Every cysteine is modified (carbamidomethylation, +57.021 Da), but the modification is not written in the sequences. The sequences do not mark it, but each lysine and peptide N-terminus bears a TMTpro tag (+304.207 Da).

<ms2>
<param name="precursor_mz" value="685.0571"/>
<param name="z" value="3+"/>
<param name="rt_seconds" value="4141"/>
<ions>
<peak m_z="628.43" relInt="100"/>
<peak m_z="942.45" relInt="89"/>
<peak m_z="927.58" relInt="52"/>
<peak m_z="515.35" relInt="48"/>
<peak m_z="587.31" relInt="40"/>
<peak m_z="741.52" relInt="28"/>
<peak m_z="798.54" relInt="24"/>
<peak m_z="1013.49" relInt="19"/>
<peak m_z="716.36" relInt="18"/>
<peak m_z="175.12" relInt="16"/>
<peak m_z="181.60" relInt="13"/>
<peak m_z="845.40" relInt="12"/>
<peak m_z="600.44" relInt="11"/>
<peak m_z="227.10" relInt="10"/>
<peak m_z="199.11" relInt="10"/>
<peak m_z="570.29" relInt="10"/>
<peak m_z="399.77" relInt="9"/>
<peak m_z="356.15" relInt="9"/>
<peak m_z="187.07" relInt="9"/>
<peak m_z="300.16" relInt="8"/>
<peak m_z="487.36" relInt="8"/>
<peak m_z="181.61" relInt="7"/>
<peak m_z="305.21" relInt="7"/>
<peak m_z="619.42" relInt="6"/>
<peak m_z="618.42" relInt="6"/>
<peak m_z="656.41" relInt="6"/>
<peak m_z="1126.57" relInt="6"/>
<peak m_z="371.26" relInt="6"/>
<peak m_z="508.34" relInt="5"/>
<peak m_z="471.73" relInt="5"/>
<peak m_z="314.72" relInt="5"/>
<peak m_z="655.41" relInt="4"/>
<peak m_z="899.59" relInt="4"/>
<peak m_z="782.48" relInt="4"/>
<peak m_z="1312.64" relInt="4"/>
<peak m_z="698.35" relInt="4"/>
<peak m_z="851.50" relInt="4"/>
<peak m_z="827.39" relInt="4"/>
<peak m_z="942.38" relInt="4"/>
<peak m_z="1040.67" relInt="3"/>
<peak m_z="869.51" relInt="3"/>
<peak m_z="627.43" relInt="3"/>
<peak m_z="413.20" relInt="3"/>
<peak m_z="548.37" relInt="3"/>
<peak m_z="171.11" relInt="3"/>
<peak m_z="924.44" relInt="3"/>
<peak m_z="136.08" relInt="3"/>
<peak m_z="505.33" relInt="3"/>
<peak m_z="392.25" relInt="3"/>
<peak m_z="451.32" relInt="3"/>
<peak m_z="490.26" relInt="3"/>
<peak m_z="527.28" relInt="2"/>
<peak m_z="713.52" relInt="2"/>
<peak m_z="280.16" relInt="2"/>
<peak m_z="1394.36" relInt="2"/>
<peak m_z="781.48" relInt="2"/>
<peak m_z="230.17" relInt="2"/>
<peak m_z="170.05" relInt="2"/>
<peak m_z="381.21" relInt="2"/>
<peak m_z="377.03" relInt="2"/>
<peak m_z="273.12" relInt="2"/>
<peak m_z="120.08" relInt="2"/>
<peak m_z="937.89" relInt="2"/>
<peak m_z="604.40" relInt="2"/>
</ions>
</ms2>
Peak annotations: [(628.43, "b3+"), (942.45, "y8+"), (927.58, "b6+"), (515.35, "b2+"), (587.31, "y5+"), (741.52, "b4+"), (798.54, "b5+"), (1013.49, "y9+"), (716.36, "y6+"), (175.12, "y1+"), (845.40, "y7+"), (600.44, "a3+"), (227.10, "internal-PE"), (199.11, "internal-PE-CO"), (570.29, "y5-NH3+"), (356.15, "internal-PEE"), (187.07, "internal-GE"), (300.16, "internal-IGE"), (487.36, "a2+"), (305.21, "tag ion"), (1126.57, "y10+"), (471.73, "y8++"), (899.59, "a6+"), (1312.64, "y12+"), (698.35, "y6-H2O+"), (827.39, "y7-H2O+"), (1040.67, "b7+"), (413.20, "internal-PSLD"), (171.11, "internal-IG"), (924.44, "y8-H2O+"), (490.26, "y4+"), (713.52, "a4+"), (273.12, "y2-NH3+")]
Proposed sequence: PLLIGELAPEEPSLDR (prob. 99%)
Molecular formula: C86[13C]7H154N20[15N]2O29
Calculated mass: 2052.1428 Da
Bonds covered: 12 of 15
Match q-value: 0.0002
Precursor neutral mass: 2052.149 Da

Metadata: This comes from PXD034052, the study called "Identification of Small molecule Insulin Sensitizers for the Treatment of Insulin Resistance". The specimen is from Mus musculus. Reduction, alkylation, SP3 cleanup, trypsin/Lys-C digestion, TMTpro-16plex labelling, pooling, basic pH reverse-phase fractionation (24 fractions, 12 analysed), stage-tip desalting, LC-MS/MS on Orbitrap Eclipse. Sample conditions: multiplex: pooled TMTpro-16plex channels of mixed experimental conditions. enzyme=trypsin. Measured on Orbitrap Eclipse (HCD).